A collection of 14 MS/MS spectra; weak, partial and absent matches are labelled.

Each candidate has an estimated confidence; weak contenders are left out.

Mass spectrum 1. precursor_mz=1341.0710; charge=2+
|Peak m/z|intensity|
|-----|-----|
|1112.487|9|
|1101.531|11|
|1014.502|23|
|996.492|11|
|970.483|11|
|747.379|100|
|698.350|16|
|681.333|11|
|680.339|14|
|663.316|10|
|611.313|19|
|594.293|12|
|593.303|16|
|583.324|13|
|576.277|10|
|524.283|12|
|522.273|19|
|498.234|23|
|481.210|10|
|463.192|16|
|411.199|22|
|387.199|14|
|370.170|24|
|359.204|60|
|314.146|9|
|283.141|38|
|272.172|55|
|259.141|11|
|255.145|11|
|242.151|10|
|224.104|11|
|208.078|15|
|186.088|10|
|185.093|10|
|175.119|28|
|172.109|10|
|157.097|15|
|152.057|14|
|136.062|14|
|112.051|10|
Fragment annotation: 175.119 = y1 +R; 272.172 = y2 +P; 359.204 = y3 +S; 522.273 = y4 +Y; 747.379 = y6 +PQ; 1112.487 = y9 +PTS[Phospho]; 185.093 = b2 +SP; 370.170 = b4 +GQ; 498.234 = b5 +Q; 611.313 = b6 +L; 698.350 = b7 +S; 255.145 = y2-17; 1014.502 = y9-98; 1101.531 = y10-98; 224.104 = b3-18; 481.210 = b5-17; 593.303 = b6-18; 594.293 = b6-17; 680.339 = b7-18; 681.333 = b7-17; 157.097 = a2; 583.324 = a6; 186.088 = internal GQ; 242.151 = internal QL; 283.141 = internal PGQ; 314.146 = internal GQQ; 411.199 = internal PGQQ; 524.283 = internal PGQQL
Best hit: SPGQQLSPTS[Phospho]PTGYSPTS[Phospho]PQYSPR picked at isotope +1
Certainty: 0.55
Other contenders: SPGQQLSPT[Phospho]SPTGYSPTS[Phospho]PQYSPR picked at isotope +1 (confidence 0.10); SPGQQLSPTSPT[Phospho]GYSPTS[Phospho]PQYSPR picked at isotope +1 (confidence 0.10); SPGQQLSPTSPTGYS[Phospho]PTS[Phospho]PQYSPR picked at isotope +1 (confidence 0.05)

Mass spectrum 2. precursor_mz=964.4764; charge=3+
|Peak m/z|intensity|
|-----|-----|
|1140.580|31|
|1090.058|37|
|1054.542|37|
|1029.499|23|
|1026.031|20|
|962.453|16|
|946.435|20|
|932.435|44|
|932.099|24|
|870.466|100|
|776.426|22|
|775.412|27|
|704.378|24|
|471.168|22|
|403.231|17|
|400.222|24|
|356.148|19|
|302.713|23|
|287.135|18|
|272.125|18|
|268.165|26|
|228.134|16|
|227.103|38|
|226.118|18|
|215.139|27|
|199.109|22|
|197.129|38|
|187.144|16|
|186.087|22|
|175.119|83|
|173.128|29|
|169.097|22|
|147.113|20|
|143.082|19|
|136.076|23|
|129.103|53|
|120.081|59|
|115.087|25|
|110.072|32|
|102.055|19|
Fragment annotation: 175.119 = y1 +R; 870.466 = y15^2+; 215.139 = b2 +LT; 400.222 = b4 +AN; 1026.031 = y20-98^2+; 1054.542 = y21-98^2+; 1090.058 = y22-98^2+; 1140.580 = y23-98^2+; 197.129 = b2-18; 268.165 = b3-18; 187.144 = a2; 186.087 = internal AN; 226.118 = internal QP; 228.134 = internal NL; 287.135 = internal TAN; 110.072 = immonium H; 136.076 = immonium Y
Best hit: LTANLTAGGGAGS[Phospho]PPRQPYSTSTISLHR picked at isotope +1
Certainty: 0.85
Modified residues: phosphorylation on S13
Monoisotopic mass: 2889.4134 Da
Bond coverage: 4 of 27

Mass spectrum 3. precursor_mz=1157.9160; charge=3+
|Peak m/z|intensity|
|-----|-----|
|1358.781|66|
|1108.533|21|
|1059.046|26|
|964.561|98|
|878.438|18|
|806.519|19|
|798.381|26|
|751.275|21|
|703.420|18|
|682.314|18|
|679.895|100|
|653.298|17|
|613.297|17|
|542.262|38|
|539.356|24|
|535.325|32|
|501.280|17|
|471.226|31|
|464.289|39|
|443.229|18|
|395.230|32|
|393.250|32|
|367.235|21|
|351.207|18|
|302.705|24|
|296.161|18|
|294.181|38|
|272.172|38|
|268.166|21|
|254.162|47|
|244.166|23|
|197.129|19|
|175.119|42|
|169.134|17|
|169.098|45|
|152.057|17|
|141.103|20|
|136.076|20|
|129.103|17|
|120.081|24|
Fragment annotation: 175.119 = y1 +R; 501.280 = y5; 964.561 = y10; 1358.781 = y14; 679.895 = y14^2+; 254.162 = b2 +RP; 751.275 = b6; 653.298 = b6-98; 268.166 = internal VPA; 294.181 = internal PPV; 296.161 = internal PPT; 367.235 = internal PVVA; 393.250 = internal PPVV; 395.230 = internal PTVP; 464.289 = internal PPVVA; 535.325 = internal PPVVAA
Best hit: RPSS[Phospho]ENPPS[Phospho]PTVPAPPVVAAPPTVPAPVVPASAR picked at isotope +2
Certainty: 0.25
Other contenders: RPS[Phospho]SENPPS[Phospho]PTVPAPPVVAAPPTVPAPVVPASAR picked at isotope +2 (confidence 0.25); RPSS[Phospho]ENPPSPT[Phospho]VPAPPVVAAPPTVPAPVVPASAR picked at isotope +2 (confidence 0.05); RPS[Phospho]SENPPSPT[Phospho]VPAPPVVAAPPTVPAPVVPASAR picked at isotope +2 (confidence 0.05)

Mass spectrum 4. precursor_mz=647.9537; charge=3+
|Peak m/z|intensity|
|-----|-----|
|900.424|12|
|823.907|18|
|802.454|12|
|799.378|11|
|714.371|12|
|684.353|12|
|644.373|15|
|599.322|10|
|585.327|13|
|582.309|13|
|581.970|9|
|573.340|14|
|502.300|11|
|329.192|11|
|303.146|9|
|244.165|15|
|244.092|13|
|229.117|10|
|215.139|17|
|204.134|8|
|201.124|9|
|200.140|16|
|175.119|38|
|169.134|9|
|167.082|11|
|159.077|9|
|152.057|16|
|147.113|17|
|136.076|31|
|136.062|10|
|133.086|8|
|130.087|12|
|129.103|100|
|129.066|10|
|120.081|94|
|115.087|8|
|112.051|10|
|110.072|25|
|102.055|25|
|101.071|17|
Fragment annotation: 175.119 = y1 +R; 684.353 = y5; 799.378 = y6 +D; 900.424 = y7 +T; 101.071 = immonium Q; 120.081 = immonium F
Best hit: S[Phospho]RQSSNTSLTDFNTFR picked at isotope +1
Certainty: 0.20
Other contenders: SRQSSNTS[Phospho]LTDFNTFR picked at isotope +1 (confidence 0.15); SRQSSNT[Phospho]SLTDFNTFR picked at isotope +1 (confidence 0.15); SRQS[Phospho]SNTSLTDFNTFR picked at isotope +1 (confidence 0.10)

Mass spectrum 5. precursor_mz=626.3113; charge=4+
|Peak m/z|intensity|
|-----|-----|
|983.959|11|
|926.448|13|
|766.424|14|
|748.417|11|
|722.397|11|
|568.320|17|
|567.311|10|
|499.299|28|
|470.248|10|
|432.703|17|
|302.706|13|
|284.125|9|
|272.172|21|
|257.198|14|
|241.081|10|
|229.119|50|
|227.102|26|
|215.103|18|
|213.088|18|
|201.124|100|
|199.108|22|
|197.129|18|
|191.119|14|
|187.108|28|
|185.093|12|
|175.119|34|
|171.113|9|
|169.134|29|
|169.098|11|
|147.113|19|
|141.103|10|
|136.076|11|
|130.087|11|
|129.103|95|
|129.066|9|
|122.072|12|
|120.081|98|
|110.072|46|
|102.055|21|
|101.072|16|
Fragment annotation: 175.119 = y1 +R; 499.299 = y4 +PVQ; 432.703 = y7^2+ +PTS[Phospho]; 257.198 = b2 +KK; 129.103 = b2^2+; 568.320 = y5-98; 766.424 = y7-98; 101.072 = immonium Q; 102.055 = immonium E
Best hit: KKPVPEKVEESEEQPTS[Phospho]PVQR picked at isotope +1
Certainty: 0.70

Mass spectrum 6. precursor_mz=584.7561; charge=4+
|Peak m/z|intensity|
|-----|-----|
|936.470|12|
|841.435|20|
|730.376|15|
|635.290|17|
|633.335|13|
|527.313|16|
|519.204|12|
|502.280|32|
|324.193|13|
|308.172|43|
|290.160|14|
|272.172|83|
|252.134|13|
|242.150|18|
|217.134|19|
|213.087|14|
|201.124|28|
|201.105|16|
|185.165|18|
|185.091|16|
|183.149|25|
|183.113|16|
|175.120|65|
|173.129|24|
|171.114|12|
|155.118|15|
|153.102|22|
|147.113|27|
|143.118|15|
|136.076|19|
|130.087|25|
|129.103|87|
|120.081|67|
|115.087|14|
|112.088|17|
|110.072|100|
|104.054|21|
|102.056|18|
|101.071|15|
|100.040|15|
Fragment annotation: 175.120 = y1 +R; 272.172 = y2 +P; 171.114 = b2 +AV; 308.172 = b3 +H; 502.280 = y4-98; 730.376 = y6-98; 153.102 = b2-18; 290.160 = b3-18; 143.118 = a2; 102.056 = immonium E; 104.054 = immonium M; 110.072 = immonium H; 112.088 = immonium R-17; 120.081 = immonium F
Best hit: AVHMSGAMGGGHGGVEAPMFT[Phospho]PR picked at isotope +2
Certainty: 0.60

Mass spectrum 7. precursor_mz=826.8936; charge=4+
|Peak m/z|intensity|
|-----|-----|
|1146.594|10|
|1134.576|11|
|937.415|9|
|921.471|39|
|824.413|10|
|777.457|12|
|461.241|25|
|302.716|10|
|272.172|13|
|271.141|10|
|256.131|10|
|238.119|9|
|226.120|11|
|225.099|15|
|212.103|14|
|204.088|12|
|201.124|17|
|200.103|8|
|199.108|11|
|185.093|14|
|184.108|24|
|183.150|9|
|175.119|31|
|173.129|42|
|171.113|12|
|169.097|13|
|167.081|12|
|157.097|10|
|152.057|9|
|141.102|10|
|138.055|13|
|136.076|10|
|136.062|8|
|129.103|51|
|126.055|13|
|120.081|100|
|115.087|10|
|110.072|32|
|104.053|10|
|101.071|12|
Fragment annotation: 175.119 = y1 +R; 824.413 = y7; 921.471 = y8 +P; 461.241 = y8^2+; 1146.594 = y10 +PQ; 212.103 = b2 +NP; 184.108 = a2; 238.119 = internal PSA-18; 256.131 = internal PSA; 271.141 = internal AAQ; 101.071 = immonium Q; 104.053 = immonium M; 110.072 = immonium H; 136.076 = immonium Y
Best hit: NPPSAAQAAMPSLKPYHTQS[Phospho]PQPPHMNVAR picked at isotope +1
Certainty: 0.30
Other contenders: NPPSAAQAAMPSLKPY[Phospho]HTQSPQPPHMNVAR picked at isotope +1 (confidence 0.10); NPPS[Phospho]AAQAAMPSLKPYHTQSPQPPHMNVAR picked at isotope +1 (confidence 0.05); NPPSAAQAAMPS[Phospho]LKPYHTQSPQPPHMNVAR picked at isotope +1 (confidence 0.05)

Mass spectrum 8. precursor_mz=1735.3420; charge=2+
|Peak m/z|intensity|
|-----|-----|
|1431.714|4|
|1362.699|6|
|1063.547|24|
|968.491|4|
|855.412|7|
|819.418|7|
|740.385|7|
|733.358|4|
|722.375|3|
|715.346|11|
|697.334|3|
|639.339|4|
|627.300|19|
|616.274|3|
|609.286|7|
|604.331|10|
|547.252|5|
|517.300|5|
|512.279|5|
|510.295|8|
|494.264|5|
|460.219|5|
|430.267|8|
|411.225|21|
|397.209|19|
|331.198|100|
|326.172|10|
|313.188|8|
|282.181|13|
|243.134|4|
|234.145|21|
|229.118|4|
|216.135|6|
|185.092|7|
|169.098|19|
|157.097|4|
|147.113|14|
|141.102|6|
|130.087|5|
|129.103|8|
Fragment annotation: 147.113 = y1 +K; 234.145 = y2 +S; 331.198 = y3 +P; 430.267 = y4 +V; 517.300 = y5 +S; 604.331 = y6 +S; 819.418 = y8 +SQ; 1063.547 = y10 +PF; 1362.699 = y13 +PTT; 229.118 = b2 +DL; 326.172 = b3 +P; 397.209 = b4 +A; 510.295 = b5 +L; 639.339 = b6 +E; 740.385 = b7 +T; 855.412 = b8 +D; 968.491 = b9 +L; 129.103 = y1-18; 130.087 = y1-17; 216.135 = y2-18; 313.188 = y3-18; 1431.714 = y14-98; 722.375 = b7-18; 141.102 = internal PA-28; 157.097 = internal PS-28; 169.098 = internal PA; 185.092 = internal PS; 243.134 = internal LE; 282.181 = internal LPA; 411.225 = internal PALE; 460.219 = internal PFSQ; 547.252 = internal PFSQS; 627.300 = internal PALETD
Best hit: DLPALETDLGSGAIDSSALIS[Phospho]PTTPFSQSSVPSK picked at isotope +1
Certainty: 0.85
Modified residues: phosphorylation on S21
Monoisotopic mass: 3467.6597 Da
Bond coverage: 17 of 33

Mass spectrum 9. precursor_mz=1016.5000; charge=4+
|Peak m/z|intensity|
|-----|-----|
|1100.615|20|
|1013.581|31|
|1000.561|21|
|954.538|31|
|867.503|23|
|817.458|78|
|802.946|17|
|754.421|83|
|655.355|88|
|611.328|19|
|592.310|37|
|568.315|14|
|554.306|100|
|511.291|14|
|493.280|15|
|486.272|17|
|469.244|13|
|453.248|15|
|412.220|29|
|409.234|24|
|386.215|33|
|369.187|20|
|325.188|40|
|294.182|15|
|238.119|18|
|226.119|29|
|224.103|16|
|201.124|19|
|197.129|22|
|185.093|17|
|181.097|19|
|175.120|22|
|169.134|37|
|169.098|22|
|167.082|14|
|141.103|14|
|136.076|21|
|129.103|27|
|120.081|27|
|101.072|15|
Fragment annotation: 175.120 = y1 +R; 386.215 = y3 +PN; 554.306 = y5 +PA; 655.355 = y6 +T; 754.421 = y7 +V; 867.503 = y8 +L; 954.538 = y9 +S; 1000.561 = b10; 369.187 = y3-17; 101.072 = immonium Q; 136.076 = immonium Y
Best hit: KPATMSTLGIVEDT[Phospho]PASPTLGPSYLQEDGASLVTPAPNR picked at isotope +1
Certainty: 0.20
Other contenders: KPATMSTLGIVEDTPASPTLGPSY[Phospho]LQEDGASLVTPAPNR picked at isotope +1 (confidence 0.15); KPATMSTLGIVEDTPAS[Phospho]PTLGPSYLQEDGASLVTPAPNR picked at isotope +1 (confidence 0.10)

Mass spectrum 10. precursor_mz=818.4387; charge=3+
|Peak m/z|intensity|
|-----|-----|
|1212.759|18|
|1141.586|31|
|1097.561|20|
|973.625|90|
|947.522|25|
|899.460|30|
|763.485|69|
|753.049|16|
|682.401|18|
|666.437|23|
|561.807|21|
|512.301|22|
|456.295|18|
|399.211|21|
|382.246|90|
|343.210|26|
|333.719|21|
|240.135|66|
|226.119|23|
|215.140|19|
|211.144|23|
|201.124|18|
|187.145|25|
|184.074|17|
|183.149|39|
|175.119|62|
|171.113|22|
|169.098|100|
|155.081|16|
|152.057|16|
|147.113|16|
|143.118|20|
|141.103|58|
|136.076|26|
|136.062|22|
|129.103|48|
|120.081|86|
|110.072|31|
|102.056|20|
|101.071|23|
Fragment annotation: 175.119 = y1 +R; 343.210 = y3 +PA; 456.295 = y4 +I; 666.437 = y6 +PL; 333.719 = y6^2+; 763.485 = y7 +P; 382.246 = y7^2+; 973.625 = y9 +PL; 1212.759 = y12 +PAA; 899.460 = b9-98; 1141.586 = b11-98; 240.135 = internal PAA; 102.056 = immonium E
Best hit: TSRVLS[Phospho]SADLEPAAPLPPLIPAR picked at isotope +2
Certainty: 0.25
Other contenders: TS[Phospho]RVLSSADLEPAAPLPPLIPAR picked at isotope +2 (confidence 0.25); T[Phospho]SRVLSSADLEPAAPLPPLIPAR picked at isotope +2 (confidence 0.20); TSRVLSS[Phospho]ADLEPAAPLPPLIPAR picked at isotope +2 (confidence 0.20)

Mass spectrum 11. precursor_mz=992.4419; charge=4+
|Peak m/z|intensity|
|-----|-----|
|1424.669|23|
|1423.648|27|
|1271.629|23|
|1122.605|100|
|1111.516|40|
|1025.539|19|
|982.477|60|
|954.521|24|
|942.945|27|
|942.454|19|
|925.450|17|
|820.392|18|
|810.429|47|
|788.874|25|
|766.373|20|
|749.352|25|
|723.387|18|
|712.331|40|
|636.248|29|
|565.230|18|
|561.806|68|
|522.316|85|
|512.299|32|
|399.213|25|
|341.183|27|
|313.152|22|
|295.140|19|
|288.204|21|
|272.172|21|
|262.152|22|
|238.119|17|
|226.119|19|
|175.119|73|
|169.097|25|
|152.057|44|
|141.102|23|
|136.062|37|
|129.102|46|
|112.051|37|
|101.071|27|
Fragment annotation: 175.119 = y1 +R; 288.204 = y2 +I; 522.316 = y4 +PH; 723.387 = y6 +SN; 810.429 = y7 +S; 925.450 = y8 +D; 982.477 = y9 +G; 1111.516 = y10 +E; 1423.648 = y13 +PSQ; 712.331 = y13^2+; 766.373 = b8-98; 101.071 = a1; 295.140 = internal PSQ-18; 313.152 = internal PSQ; 341.183 = internal PDK
Best hit: QGTES[Phospho]PALATSST[Phospho]PDKPASLAAGNEPSQEGDSSNPHIR picked at isotope +2
Certainty: 0.25
Other contenders: QGTES[Phospho]PALATSSTPDKPAS[Phospho]LAAGNEPSQEGDSSNPHIR picked at isotope +2 (confidence 0.15); QGTES[Phospho]PALATSS[Phospho]TPDKPASLAAGNEPSQEGDSSNPHIR picked at isotope +2 (confidence 0.10); QGTES[Phospho]PALATS[Phospho]STPDKPASLAAGNEPSQEGDSSNPHIR picked at isotope +2 (confidence 0.10)

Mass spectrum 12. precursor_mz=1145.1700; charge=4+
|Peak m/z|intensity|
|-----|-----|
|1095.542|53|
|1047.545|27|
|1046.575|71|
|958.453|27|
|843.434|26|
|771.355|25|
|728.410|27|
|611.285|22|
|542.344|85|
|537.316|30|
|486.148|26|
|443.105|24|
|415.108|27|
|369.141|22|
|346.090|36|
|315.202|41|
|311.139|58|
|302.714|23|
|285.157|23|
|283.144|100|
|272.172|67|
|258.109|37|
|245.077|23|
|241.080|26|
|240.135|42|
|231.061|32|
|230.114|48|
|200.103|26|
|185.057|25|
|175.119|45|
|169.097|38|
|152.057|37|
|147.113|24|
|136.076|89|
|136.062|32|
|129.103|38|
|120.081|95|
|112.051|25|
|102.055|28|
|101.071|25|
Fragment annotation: 147.113 = y1 +K; 315.202 = y3 +PA; 542.344 = y5 +AR; 728.410 = y7 +AD; 843.434 = y8 +D; 958.453 = y9 +D; 311.139 = b2 +YF; 611.285 = b5 +TQA; 129.103 = y1-18; 283.144 = a2; 258.109 = internal ADA; 346.090 = internal DDD; 101.071 = immonium Q; 102.055 = immonium E; 120.081 = immonium F; 136.076 = immonium Y
Best hit: YFTQAQEQELAS[Phospho]DDDFEDDDDDDVDEDDEEDDADARPAK picked at isotope +1
Certainty: 0.20
Other contenders: YFTQAQEQ[Deamidated]ELAS[Phospho]DDDFEDDDDDDVDEDDEEDDADARPAK (confidence 0.20); YFTQAQ[Deamidated]EQELAS[Phospho]DDDFEDDDDDDVDEDDEEDDADARPAK (confidence 0.15)

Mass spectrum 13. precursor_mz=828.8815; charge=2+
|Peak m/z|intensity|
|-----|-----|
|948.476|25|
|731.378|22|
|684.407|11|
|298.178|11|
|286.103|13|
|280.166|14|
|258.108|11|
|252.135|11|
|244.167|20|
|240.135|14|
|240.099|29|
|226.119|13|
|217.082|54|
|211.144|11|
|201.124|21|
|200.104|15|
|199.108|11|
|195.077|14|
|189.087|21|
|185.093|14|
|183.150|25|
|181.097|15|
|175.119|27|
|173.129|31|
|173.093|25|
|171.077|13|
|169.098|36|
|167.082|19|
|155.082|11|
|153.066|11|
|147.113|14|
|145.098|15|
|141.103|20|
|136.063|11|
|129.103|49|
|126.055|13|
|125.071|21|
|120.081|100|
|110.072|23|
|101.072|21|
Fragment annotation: none made
Best hit: no confident match

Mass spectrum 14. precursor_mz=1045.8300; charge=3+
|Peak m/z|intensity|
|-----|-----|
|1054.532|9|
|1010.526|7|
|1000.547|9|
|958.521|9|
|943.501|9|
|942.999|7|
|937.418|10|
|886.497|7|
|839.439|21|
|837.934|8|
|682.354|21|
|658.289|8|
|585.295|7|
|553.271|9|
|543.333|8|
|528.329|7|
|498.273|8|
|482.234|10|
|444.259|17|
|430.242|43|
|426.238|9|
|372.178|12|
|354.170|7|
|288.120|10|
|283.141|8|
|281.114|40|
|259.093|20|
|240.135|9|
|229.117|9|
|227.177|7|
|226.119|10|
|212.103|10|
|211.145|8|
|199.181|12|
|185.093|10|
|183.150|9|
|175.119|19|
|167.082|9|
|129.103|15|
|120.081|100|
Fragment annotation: 175.119 = y1 +R; 444.259 = y4 +PAT; 543.333 = y5 +V; 886.497 = y8 +TIE; 1000.547 = y9 +N; 658.289 = b6; 426.238 = y4-18; 837.934 = y16-98^2+; 942.999 = y18-98^2+; 1054.532 = b10-98; 943.501 = y18-98^2+ 13C
Best hit: GNSRQDS[Phospho]LTIPLS[Phospho]PSVANHNTIEVPATR picked at isotope +1
Certainty: 0.35
Other contenders: GNSRQDSLT[Phospho]IPLS[Phospho]PSVANHNTIEVPATR picked at isotope +1 (confidence 0.20); GNSRQDS[Phospho]LTIPLSPS[Phospho]VANHNTIEVPATR picked at isotope +1 (confidence 0.15); GNSRQDSLT[Phospho]IPLSPS[Phospho]VANHNTIEVPATR picked at isotope +1 (confidence 0.10)

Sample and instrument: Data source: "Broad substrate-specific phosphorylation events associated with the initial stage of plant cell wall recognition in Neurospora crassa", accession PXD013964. Taxon: Neurospora crassa. The enzyme used for digestion was trypsin. What were the spectra measured on? Q Exactive.